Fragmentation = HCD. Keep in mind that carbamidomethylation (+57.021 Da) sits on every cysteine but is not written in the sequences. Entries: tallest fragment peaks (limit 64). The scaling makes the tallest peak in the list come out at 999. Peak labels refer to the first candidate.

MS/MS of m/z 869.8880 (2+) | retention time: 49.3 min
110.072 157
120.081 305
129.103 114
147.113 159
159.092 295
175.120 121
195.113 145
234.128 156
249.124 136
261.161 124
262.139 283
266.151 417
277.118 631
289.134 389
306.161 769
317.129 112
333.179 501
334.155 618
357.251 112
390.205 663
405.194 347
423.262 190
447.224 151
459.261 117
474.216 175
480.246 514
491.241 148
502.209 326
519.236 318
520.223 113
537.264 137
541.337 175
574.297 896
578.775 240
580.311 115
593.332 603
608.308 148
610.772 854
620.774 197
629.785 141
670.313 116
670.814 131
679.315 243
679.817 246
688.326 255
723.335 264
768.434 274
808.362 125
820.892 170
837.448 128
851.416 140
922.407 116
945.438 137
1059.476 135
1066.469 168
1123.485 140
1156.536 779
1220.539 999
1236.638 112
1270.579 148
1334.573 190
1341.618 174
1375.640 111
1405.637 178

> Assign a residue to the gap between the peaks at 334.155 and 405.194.
A residue mass of 71.037, that of alanine (A), matches the observed gap of 71.039.

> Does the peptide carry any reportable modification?
Yes. Present: oxidation on M11.

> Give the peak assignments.
y1 175.120
y3 390.205
y5 574.297
y7 808.362
y8 922.407
y10 1066.469
y11 1123.485
y12 1220.539
y12++ 610.772
y13 1334.573
y14 1405.637
b2 334.155
b3 405.194
b4 519.236
y9-CH4SO 945.438
y12-CH4SO 1156.536
y12-CH4SO++ 578.775
y13-CH4SO 1270.579
y14-CH4SO 1341.618
b4-NH3 502.209
a2 306.161
a4 491.241
imm F 120.081
imm W 159.092

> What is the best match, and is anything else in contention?
WFANPGGSNSM[Oxidation]PSQSR (confidence 99%)

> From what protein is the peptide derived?
Protein Smaug homolog 2 (SAMD4B, Q5PRF9), residues 619 to 634.

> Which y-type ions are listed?
y1, y3, y5, y7, y8, y10, y11, y12, y13 and y14.

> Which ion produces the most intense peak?
For m/z 1220.539, the assignment is y12: the last 12 residues (PGGSNSMPSQSR), charge 1+.

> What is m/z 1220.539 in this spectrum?
The ion y12 accounts for m/z 1220.539: the last 12 residues (PGGSNSMPSQSR), charge 1+.